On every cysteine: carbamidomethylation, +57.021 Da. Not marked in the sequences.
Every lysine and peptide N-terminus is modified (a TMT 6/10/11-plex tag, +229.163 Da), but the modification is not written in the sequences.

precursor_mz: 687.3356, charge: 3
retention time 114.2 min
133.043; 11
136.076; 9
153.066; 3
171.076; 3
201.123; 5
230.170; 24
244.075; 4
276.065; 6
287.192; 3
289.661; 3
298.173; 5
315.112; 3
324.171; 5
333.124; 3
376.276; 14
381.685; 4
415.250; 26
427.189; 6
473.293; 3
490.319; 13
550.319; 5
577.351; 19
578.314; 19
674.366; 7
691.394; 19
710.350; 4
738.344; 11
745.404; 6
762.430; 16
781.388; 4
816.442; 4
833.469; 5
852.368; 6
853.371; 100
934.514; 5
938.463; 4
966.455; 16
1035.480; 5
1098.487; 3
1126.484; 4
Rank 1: GQYCDICTAANSNK [confident, 99%]
Modifications: only the fixed ones
Chemical formula: C79[13C]8H140N22[15N]2O29S2
Calculated mass: 2058.9869 Da
Intensity explained: 87%
Bonds covered: 13 of 13
Source protein: Laminin subunit alpha-5 (LAMA5, O15230)
Location: 100-113
Species: Homo sapiens
Neutral mass: 2058.985 Da
Residues the ladder does not order: none
Marked peaks: 133.043 -> Imm-C(cam), 136.076 -> Imm-Y, 230.170 -> whole tag, 276.065 -> int CD, 287.192 -> b1+, 315.112 -> int CTA-H2O, 333.124 -> int CTA, 376.276 -> y1+, 415.250 -> b2+, 473.293 -> y2-NH3+, 490.319 -> y2+, 550.319 -> a3+, 577.351 -> y3+, 578.314 -> b3+, 674.366 -> y4-NH3+, 691.394 -> y4+, 710.350 -> a4+, 738.344 -> b4+, 745.404 -> y5-NH3+, 762.430 -> y5+, 816.442 -> y6-NH3+, 833.469 -> y6+, 853.371 -> b5+, 934.514 -> y7+, 938.463 -> a6+, 966.455 -> b6+, 1098.487 -> a7+, 1126.484 -> b7+

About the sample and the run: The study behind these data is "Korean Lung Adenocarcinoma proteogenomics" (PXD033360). The sample comes from Homo sapiens. The sample: material: lung tissue; clinical group: never-smoker lung adenocarcinoma without EGFR or ALK alteration; extract: tryptic peptides, high-pH reversed-phase fraction, global proteome; fraction: 11. Digestion was done with trypsin. Measured on Q Exactive (HCD).